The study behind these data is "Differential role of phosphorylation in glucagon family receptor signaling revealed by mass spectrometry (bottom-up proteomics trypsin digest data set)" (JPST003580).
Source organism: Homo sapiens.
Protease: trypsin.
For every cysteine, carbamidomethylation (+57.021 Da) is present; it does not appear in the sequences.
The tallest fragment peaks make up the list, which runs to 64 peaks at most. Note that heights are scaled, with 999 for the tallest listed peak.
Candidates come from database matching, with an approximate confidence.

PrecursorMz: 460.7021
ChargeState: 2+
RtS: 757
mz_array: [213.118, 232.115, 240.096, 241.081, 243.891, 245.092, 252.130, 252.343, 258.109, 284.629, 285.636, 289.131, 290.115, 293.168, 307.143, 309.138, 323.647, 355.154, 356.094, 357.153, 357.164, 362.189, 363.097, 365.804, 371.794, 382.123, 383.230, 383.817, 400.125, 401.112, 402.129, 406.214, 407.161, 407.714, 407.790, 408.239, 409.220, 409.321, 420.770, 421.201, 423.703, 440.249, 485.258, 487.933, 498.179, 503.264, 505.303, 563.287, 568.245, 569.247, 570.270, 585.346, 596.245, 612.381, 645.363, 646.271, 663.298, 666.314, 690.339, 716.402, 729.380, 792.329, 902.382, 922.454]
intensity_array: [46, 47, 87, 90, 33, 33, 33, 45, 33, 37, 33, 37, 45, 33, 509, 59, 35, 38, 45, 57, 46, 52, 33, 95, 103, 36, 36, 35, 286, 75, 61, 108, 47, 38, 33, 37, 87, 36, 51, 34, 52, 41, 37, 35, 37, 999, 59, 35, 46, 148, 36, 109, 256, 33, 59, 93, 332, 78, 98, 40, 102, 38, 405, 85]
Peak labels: 307.14 y2, 406.21 y3, 503.26 y4, 663.30 y5, 792.33 y6, 258.11 b2, 289.13 y2-18, 290.12 y2-17, 485.26 y4-18, 646.27 y5-17, 240.10 b2-18, 241.08 b2-17, 400.13 b3-18, 401.11 b3-17, 596.25 b5-18
Sequence: QECPVCK
Assignment confidence: 99%
Elemental formula: C36H61N11O13S2 | Monoisotopic mass: 919.3892 Da | Precursor mass error: +0.5 ppm | Backbone bonds with an ion: 5 of 6 | Species: Homo sapiens | Neutral mass: 919.390 Da | Residues whose order the peaks leave open: C6-K7